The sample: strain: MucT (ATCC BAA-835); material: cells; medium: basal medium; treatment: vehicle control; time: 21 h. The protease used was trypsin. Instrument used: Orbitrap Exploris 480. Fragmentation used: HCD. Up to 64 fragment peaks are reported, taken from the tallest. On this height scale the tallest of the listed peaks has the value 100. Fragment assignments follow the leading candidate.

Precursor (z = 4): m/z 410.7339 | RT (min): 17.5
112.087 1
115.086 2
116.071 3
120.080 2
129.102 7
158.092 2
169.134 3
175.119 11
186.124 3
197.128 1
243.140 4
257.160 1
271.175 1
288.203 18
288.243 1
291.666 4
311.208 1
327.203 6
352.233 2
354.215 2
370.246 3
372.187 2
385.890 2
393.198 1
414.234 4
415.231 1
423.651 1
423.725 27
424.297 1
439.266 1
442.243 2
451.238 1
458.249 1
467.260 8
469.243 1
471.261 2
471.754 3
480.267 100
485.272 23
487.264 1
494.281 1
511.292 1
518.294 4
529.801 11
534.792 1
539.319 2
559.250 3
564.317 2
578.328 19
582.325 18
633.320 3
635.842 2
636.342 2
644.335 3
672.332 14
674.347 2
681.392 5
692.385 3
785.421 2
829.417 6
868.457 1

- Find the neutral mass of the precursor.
  1638.906 Da, the result of (m/z minus 1.00728) times 4.

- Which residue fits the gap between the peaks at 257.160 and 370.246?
  That is a gap of 113.086, so it matches leucine or isoleucine (L/I) (residue mass 113.084).

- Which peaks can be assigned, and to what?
  175.119 -> y1 +R; 288.203 -> y2 +I; 518.294 -> y4 +TE; 633.320 -> y5 +D; 423.725 -> y7^2 +GR; 480.267 -> y8^2 +I; 529.801 -> y9^2 +V; 578.328 -> y10^2 +P; 385.890 -> y10^3; 635.842 -> y11^2 +D; 692.385 -> y12^2 +I; 257.160 -> b3 +AGK; 370.246 -> b4 +I; 485.272 -> b5 +D; 243.140 -> b5^2; 582.325 -> b6 +P; 291.666 -> b6^2; 681.392 -> b7 +V; 158.092 -> y1-NH3; 271.175 -> y2-NH3; 829.417 -> y7-NH3; 471.261 -> y8-H2O^2; 471.754 -> y8-NH3^2; 120.080 -> b3-H2O^2; 352.233 -> b4-H2O; 467.260 -> b5-H2O; 564.317 -> b6-H2O; 169.134 -> internal PV-CO; 186.124 -> internal GK; 197.128 -> internal PV; 414.234 -> internal GKID; 442.243 -> internal IGRD; 112.087 -> imm R-NH3; 636.342 -> y11^2 13C

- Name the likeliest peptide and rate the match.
  AGKIDPVIGRDTEIR, 0.99

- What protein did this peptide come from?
  Chaperone protein ClpB (clpB, B2UQD4), residues 173 to 187.

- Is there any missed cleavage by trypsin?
  Missed after K3 and R10; count 2.

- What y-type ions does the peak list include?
  y1, y2, y4, y5, y7, y8, y9, y10, y11 and y12.

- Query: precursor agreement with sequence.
  By calculation the m/z is 410.7336, which means an error of +0.7 ppm.